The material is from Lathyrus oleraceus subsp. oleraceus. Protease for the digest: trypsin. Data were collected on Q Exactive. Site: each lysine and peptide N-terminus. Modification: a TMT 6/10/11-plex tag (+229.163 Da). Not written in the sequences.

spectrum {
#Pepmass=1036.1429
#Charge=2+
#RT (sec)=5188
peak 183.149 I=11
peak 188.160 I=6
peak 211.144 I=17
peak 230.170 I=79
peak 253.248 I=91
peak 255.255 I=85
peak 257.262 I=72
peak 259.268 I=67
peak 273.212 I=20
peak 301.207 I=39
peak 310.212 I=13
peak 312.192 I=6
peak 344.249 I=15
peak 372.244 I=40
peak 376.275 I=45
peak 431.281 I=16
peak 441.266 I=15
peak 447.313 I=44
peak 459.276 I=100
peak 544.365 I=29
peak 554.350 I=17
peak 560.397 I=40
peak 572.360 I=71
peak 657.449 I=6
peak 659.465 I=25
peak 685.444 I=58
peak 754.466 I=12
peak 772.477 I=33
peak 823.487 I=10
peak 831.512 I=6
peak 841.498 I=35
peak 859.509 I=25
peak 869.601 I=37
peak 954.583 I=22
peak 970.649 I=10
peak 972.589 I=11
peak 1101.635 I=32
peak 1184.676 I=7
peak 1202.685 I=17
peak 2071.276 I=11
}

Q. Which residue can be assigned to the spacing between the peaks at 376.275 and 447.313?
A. Gap: 71.038 | Match: alanine (A) | Residue mass: 71.037

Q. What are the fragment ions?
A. 376.28 (y(1)+), 447.31 (y(2)+), 560.40 (y(3)+), 659.47 (y(4)+), 869.60 (y(6)+), 970.65 (y(7)+), 301.21 (b(1)+), 372.24 (b(2)+), 459.28 (b(3)+), 572.36 (b(4)+), 685.44 (b(5)+), 772.48 (b(6)+), 859.51 (b(7)+), 972.59 (b(8)+), 1101.64 (b(9)+), 1202.69 (b(10)+), 441.27 (b(3)-H2O+), 554.35 (b(4)-H2O+), 754.47 (b(6)-H2O+), 841.50 (b(7)-H2O+), 954.58 (b(8)-H2O+), 1184.68 (b(10)-H2O+), 273.21 (a(1)+), 344.25 (a(2)+), 431.28 (a(3)+), 544.37 (a(4)+), 657.45 (a(5)+), 831.51 (a(7)+), 2071.28 (p+), 183.15 (internal PI-CO), 211.14 (internal PI), 310.21 (internal PIV), 312.19 (internal TPI), 230.17 (intact tag)

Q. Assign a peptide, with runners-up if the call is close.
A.
- AASILSSLETPIVLAK (confidence 0.99)